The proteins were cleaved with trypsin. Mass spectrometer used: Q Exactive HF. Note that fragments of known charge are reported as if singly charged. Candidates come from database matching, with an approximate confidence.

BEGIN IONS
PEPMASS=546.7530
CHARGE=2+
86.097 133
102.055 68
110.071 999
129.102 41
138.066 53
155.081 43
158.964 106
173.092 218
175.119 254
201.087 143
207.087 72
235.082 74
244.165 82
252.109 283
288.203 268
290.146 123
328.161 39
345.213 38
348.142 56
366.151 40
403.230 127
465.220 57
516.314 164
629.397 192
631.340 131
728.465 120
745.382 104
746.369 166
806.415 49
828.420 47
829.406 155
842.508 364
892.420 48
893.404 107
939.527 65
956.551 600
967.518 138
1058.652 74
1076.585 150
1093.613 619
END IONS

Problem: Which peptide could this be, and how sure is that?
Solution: AEM(+15.99)NDLIDR - secure, 99%

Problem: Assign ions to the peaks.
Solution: 86.097 imm(L/I), 102.055 imm(E), 173.092 a_2, 175.119 y_1, 201.087 b_2, 290.146 y_2, 403.230 y_3, 516.314 y_4, 631.340 y_5, 745.382 y_6, 828.420 y_7-CH4SO, 892.420 y_7

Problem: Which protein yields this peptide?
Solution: Uncharacterized protein (NVIE_017410, A0A060HKK3), residues 157 to 165.